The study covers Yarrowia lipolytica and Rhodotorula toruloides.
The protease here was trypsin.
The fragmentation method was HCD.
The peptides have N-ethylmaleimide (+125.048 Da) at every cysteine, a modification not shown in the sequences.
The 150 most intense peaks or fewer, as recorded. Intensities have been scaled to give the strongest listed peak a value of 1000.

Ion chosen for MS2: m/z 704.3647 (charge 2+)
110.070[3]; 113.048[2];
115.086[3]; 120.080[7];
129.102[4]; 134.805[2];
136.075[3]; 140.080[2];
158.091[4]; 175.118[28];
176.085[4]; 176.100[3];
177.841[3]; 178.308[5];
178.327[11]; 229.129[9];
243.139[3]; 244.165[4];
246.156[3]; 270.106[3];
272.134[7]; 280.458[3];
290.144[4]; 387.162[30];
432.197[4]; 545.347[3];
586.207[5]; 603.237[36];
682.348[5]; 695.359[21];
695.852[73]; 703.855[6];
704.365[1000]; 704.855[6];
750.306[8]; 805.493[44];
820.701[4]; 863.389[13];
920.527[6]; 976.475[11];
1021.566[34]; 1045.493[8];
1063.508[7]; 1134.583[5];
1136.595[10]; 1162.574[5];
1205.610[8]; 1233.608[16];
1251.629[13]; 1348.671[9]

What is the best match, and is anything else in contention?
1. RDDTDFLLSVAR (confidence 99%)

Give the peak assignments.
175.12 y1+; 246.16 y2+; 805.49 y7+; 920.53 y8+; 1021.57 y9+; 1136.60 y10+; 1251.63 y11+; 272.13 b2+; 387.16 b3+; 603.24 b5+; 750.31 b6+; 863.39 b7+; 432.20 b7++; 976.48 b8+; 1063.51 b9+; 1162.57 b10+; 1233.61 b11+; 158.09 y1-NH3+; 229.13 y2-NH3+; 586.21 b5-NH3+; 1045.49 b9-H2O+; 1134.58 a10+; 1205.61 a11+; 695.36 precursor-H2O++; 695.85 precursor-NH3++; 704.37 precursor++; 120.08 F immonium

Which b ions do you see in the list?
b2, b3, b5, b6, b7, b8, b9, b10 and b11.

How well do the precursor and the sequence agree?
Theory gives m/z 704.3650; the error is then -0.4 ppm.

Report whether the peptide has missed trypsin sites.
Missed cleavages: 1; C-terminal to R1.

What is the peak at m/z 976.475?
Ion b8+ is the peak at m/z 976.475: the first 8 residues (RDDTDFLL), charge 1+.